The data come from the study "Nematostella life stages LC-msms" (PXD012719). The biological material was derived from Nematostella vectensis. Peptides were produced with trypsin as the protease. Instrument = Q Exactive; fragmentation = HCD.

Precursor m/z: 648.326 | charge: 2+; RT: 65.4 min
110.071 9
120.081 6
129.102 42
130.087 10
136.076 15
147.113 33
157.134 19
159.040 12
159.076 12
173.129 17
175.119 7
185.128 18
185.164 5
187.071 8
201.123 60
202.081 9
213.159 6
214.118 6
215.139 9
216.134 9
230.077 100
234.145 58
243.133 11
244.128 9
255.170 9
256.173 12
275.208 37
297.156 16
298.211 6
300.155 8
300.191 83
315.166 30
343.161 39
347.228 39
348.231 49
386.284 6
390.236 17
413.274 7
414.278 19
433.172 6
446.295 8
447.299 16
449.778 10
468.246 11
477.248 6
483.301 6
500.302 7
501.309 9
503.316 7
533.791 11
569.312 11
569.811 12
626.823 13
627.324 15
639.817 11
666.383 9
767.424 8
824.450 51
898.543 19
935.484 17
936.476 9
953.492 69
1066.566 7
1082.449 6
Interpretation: [Carbamyl]-DAIEGTYIDKK (85%)
Mods: carbamylation on the N-terminus; Molecular formula: C56H90N14O21; Calculated mass: 1294.6405 Da; Explained intensity: 55%; Backbone bonds with an ion: 10 of 10; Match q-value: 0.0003; Measured neutral mass: 1294.637 Da
What each peak is:
129.102,y1-H2O
130.087,y1-NH3
136.076,imm(Y)
147.113,y1
157.134,internal AI-CO
159.040,b1
159.076,internal GT
185.128,internal AI
187.071,internal EG
202.081,a2
215.139,internal IE-CO
216.134,internal DK-CO
230.077,b2
243.133,internal IE
244.128,internal DK
275.208,y2
300.155,internal IEG
315.166,a3
343.161,b3
390.236,y3
468.246,y8-H2O++
477.248,y8++
503.316,y4
533.791,y9++
569.312,y10++
569.811,y10++ isotope
639.817,prec-NH3++
666.383,y5
767.424,y6
824.450,y7
935.484,y8-H2O
953.492,y8